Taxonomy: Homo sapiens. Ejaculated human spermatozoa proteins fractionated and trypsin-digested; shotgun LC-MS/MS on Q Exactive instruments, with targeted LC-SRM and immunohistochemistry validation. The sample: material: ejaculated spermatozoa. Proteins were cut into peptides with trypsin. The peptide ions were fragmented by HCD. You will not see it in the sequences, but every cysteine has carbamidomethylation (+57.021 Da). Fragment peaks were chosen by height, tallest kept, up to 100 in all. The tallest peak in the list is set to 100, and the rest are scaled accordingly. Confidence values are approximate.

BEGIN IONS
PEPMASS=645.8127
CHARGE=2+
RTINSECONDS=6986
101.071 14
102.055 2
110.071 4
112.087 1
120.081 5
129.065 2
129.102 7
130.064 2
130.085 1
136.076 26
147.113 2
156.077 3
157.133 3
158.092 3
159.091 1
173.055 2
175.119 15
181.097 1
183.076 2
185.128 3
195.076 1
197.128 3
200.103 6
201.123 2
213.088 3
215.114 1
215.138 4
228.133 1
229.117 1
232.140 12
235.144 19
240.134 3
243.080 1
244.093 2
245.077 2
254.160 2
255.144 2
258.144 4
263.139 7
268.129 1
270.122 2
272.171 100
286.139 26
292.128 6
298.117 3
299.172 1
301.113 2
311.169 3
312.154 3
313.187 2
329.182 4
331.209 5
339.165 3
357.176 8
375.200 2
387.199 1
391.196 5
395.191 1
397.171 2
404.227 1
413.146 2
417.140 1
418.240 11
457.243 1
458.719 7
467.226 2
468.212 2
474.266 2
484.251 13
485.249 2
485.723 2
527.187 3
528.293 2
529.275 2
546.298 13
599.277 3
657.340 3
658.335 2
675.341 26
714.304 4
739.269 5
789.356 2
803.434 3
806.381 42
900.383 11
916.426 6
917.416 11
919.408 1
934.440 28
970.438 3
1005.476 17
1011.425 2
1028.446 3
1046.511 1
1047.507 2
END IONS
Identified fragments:
806.381 → y7
934.440 → y8
675.341 → y6
286.139 → b3
1005.476 → y9
175.119 → y1
101.071 → imm. Q
546.298 → y5
232.140 → y2
917.416 → y8-NH3
418.240 → y4
357.176 → b4
458.719 → y8-H2O^2
200.103 → int AQ
916.426 → y8-H2O
331.209 → y3
329.182 → a4
258.144 → a3
185.128 → int LA
157.133 → int LA-CO
339.165 → b4-H2O
158.092 → y1-NH3
529.275 → y5-NH3
173.055 → b2
201.123 → int DL-CO
313.187 → int LAQ
102.055 → imm. E
528.293 → y5-H2O
467.226 → b5-H2O
468.212 → b5-NH3
789.356 → y7-NH3
215.114 → y2-NH3
229.117 → int DL
112.087 → imm. R-NH3
268.129 → b3-H2O
Leading candidate: GDLAQMEQSVGR
P(correct): 0.90
Mods: none | Elemental formula: C51H87N17O20S | Protein match: Glutamine-rich protein 2 (QRICH2, Q9H0J4) | Position in protein: 1483-1494 | Protein's organism: Homo sapiens | Neutral mass: 1289.611 Da | Stretches of unproven order: G1-D2